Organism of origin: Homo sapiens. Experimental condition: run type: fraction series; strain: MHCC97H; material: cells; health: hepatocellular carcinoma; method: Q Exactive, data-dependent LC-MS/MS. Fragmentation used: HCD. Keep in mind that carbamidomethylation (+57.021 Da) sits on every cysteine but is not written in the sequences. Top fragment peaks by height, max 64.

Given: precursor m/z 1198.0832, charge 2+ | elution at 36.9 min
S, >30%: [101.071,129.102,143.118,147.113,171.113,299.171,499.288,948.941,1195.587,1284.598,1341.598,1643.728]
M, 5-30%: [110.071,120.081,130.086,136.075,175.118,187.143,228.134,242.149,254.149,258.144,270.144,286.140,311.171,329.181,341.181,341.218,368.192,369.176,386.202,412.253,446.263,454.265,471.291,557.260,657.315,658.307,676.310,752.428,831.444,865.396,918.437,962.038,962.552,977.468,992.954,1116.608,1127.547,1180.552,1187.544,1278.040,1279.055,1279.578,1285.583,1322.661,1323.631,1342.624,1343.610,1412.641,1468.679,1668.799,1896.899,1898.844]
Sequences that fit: {"GIQLSPGVGSSAGPPGDLEDDEGLK": "99%"}
Modifications: none | Precursor mass error: -1.3 ppm | Cleavages seen: 13 of 24 | Species: Homo sapiens | Order taken from the database: G1-I2, P6-V8, G9-S11, P15-D17, L18-E19, E22-L24
Marked peaks: imm Q at 101.071; y1-H2O at 129.102; y1-NH3 at 130.086; a2 at 143.118; y1 at 147.113; b2 at 171.113; internal IQ at 242.149; internal PGV at 254.149; internal GDL at 286.140; b3 at 299.171; internal PGVG at 311.171; internal QLS at 329.181; internal SPGV at 341.181; b4 at 412.253; y4 at 446.263; a5 at 471.291; b5 at 499.288; y6-H2O at 658.307; y6 at 676.310; b8 at 752.428; y8 at 918.437; y20++ at 948.941; y11 at 1187.544; y12 at 1284.598; y13-H2O at 1323.631; y13 at 1341.598; y14 at 1412.641; y17 at 1643.728; y20 at 1896.899